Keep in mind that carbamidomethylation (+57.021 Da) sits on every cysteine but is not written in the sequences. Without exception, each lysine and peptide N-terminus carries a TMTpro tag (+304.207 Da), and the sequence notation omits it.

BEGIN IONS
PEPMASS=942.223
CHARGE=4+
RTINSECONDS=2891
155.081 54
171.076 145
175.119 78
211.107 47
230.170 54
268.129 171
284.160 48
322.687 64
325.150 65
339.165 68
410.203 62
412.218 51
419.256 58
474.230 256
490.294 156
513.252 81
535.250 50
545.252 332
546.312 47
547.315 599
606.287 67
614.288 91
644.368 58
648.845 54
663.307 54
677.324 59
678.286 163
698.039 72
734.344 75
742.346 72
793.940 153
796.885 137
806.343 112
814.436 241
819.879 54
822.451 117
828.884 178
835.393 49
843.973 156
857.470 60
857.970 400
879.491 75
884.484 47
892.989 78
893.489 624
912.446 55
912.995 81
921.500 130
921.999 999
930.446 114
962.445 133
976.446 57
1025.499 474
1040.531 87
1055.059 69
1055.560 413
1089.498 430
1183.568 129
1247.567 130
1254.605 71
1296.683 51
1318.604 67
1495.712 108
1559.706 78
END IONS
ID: GGAGPP[Oxidation]GPEGGKGAAGPP[Oxidation]GPP[Oxidation]GAAGTP[Oxidation]GLQGM[Oxidation]P[Oxidation]GER
How sure: 70%
Next best: none of these (30%)
Neutral mass: 3764.863 Da
Interpreted peaks: b16²⁺ = 921.999, b15²⁺ = 893.489, b4 = 547.315, y10-CH4SO = 1025.499, y10 = 1089.498, b19²⁺ = 1055.560, b14²⁺ = 857.970, y10²⁺ = 545.252, y4 = 474.230, b7 = 814.436, y17²⁺ = 828.884, GPP[Oxidation] internal = 268.129, y6 = 678.286, b3 = 490.294, b12²⁺ = 793.940, P[Oxidation]G internal = 171.076, y17-CH4SO²⁺ = 796.885, y20²⁺ = 962.445, y12 = 1247.567, y12-CH4SO = 1183.568, b13²⁺ = 822.451, y20-CH4SO²⁺ = 930.446, y7 = 806.343, y16-CH4SO = 1495.712, y6-CH4SO = 614.288, b9 = 1040.531, y10-CH4SO²⁺ = 513.252, b16-H2O²⁺ = 912.995, y1 = 175.119, y16 = 1559.706, y7-CH4SO = 742.346, y13-CH4SO = 1254.605, AGPP[Oxidation] internal = 339.165, y13 = 1318.604, GPP[Oxidation]G internal = 325.150, PP[Oxidation]GAA internal = 410.203, b2 = 419.256, b5 = 644.368, y9 = 976.446, y9-CH4SO = 912.446, GP internal = 155.081, y17-H2O²⁺ = 819.879, P[Oxidation]GLQ internal = 412.218, PP[Oxidation]GPP[Oxidation]G internal = 535.250, P[Oxidation]GL internal = 284.160, b15-H2O²⁺ = 884.484, PP[Oxidation] internal = 211.107

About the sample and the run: This one is from Homo sapiens. Cleavage enzyme: trypsin. MS instrument: Orbitrap Exploris 480 | fragmentation: HCD.